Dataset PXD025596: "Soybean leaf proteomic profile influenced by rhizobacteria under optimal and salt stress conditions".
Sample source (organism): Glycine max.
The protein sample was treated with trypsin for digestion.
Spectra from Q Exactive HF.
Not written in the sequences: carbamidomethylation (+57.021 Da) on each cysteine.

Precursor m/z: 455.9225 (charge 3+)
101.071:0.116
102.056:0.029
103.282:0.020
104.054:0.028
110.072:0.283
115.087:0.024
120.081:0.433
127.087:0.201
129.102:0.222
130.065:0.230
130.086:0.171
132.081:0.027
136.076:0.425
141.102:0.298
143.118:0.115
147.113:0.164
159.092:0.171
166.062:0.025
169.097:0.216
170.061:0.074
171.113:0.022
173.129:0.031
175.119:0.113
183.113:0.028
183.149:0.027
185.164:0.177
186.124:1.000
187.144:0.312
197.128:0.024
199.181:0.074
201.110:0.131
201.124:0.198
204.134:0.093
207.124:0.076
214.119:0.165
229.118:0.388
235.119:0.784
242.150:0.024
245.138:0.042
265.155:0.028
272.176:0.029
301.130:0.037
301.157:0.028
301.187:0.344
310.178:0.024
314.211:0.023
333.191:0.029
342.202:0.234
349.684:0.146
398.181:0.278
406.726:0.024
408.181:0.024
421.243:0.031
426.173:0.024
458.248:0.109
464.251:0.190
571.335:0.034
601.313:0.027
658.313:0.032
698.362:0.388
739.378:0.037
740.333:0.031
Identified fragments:
* 147.113 = y1
* 204.134 = y2
* 301.187 = y3
* 464.251 = y4
* 601.313 = y5
* 301.157 = y5++
* 698.362 = y6
* 349.684 = y6++
* 214.119 = b2
* 129.102 = y1-H2O
* 130.086 = y1-NH3
* 310.178 = b3-NH3
* 186.124 = a2
* 342.202 = internal IDL
* 398.181 = internal PHY
* 110.072 = imm H
* 136.076 = imm Y
Interpretation: NVIDLIPHYPGK
Certainty: firm
Modified residues: none
Elemental formula: C64H100N16O17
Error: +0.3 ppm
Explained intensity: 46%
Bonds covered: 7 of 11
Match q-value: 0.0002
Organism: Glycine max